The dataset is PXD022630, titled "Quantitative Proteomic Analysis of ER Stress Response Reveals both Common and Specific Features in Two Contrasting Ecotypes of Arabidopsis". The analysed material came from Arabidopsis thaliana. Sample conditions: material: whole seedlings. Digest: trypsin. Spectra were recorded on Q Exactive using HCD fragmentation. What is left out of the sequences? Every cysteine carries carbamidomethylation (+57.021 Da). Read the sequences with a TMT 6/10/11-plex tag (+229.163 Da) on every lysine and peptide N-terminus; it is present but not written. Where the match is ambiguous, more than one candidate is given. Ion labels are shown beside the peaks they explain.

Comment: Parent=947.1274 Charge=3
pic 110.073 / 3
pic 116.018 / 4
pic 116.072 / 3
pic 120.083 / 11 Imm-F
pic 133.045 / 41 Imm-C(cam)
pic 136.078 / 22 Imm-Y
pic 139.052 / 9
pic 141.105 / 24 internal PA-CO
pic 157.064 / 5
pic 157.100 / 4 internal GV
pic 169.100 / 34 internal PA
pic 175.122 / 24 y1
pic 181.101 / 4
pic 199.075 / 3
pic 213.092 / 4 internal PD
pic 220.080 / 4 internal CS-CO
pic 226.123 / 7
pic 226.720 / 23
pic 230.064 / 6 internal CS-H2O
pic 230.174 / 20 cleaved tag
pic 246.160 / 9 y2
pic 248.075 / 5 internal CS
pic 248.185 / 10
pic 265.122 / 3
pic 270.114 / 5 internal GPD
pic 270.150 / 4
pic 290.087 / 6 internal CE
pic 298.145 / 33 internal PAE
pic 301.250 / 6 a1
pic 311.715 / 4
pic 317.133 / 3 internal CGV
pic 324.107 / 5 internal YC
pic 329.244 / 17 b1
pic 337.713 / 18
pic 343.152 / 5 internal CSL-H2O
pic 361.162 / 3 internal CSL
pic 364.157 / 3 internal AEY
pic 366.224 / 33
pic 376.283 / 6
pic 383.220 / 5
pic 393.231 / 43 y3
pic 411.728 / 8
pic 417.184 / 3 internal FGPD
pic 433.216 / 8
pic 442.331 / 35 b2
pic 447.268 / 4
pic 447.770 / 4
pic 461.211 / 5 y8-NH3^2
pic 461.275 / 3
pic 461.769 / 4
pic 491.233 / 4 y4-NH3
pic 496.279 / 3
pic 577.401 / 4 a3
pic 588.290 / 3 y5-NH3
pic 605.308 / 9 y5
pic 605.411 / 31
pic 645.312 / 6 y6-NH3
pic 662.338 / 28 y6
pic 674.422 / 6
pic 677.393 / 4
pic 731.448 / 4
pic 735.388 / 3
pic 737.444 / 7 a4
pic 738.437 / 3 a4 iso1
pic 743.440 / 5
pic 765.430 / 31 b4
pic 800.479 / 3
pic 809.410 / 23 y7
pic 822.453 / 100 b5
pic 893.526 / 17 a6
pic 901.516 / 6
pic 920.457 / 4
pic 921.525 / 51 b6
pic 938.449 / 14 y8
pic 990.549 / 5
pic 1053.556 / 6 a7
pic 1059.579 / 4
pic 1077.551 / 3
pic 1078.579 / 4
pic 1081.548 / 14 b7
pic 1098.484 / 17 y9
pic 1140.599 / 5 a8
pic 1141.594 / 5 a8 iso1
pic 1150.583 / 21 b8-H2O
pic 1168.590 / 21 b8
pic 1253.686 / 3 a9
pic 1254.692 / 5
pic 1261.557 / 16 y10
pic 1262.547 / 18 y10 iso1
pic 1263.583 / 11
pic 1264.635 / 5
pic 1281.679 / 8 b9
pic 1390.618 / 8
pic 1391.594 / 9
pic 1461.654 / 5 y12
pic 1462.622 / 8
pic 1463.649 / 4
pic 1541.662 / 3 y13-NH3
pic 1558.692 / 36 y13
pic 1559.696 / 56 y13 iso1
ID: VLYCGVCSLPAEYCEFGPDFAR
Posterior probability: 99%
Not ruled out: none in contention
Matched intensity: 75%